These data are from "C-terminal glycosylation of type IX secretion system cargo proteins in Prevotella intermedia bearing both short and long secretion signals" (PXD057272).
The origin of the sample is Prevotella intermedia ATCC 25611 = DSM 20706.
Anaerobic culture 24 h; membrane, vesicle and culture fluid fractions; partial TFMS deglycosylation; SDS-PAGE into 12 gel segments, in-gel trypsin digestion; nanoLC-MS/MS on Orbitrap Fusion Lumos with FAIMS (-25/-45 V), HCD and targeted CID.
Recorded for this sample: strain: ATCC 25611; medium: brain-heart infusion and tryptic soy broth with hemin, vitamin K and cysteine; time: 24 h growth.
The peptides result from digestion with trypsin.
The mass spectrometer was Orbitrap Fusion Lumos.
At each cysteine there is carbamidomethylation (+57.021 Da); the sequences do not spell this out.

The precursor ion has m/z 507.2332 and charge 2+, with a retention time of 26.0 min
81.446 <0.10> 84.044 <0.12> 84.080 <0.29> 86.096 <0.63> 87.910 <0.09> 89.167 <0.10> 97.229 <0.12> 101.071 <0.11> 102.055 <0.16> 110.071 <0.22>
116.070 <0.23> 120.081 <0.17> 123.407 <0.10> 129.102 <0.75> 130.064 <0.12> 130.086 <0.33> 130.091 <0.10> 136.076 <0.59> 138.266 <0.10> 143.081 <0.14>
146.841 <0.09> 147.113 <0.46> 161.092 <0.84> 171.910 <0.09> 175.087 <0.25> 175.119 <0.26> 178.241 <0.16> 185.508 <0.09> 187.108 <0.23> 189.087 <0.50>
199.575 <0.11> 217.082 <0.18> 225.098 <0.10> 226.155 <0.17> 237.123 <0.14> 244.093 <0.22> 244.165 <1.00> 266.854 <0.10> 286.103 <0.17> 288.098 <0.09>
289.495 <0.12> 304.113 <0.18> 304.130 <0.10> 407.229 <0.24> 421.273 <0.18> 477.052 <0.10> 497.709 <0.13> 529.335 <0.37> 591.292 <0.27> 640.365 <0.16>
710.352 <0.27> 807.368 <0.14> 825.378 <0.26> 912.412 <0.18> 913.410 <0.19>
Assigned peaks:
mz,ion
147.113,y1 +K
244.165,y2 +P
407.229,y3 +Y
710.352,y5 +TW(ox)
825.378,y6 +D
912.412,y7 +S
189.087,b2 +TS
304.113,b3 +D
129.102,y1-18
130.086,y1-17
226.155,y2-18
591.292,y4-18
807.368,y6-18
286.103,b3-18
161.092,a2
217.082,internal DT
304.130,internal TW(ox)
84.080,immonium K-17
136.076,immonium Y
913.410,y7 isotope
Candidate: TSDTW(ox)YPK - moderate
Neutral mass: 1012.452 Da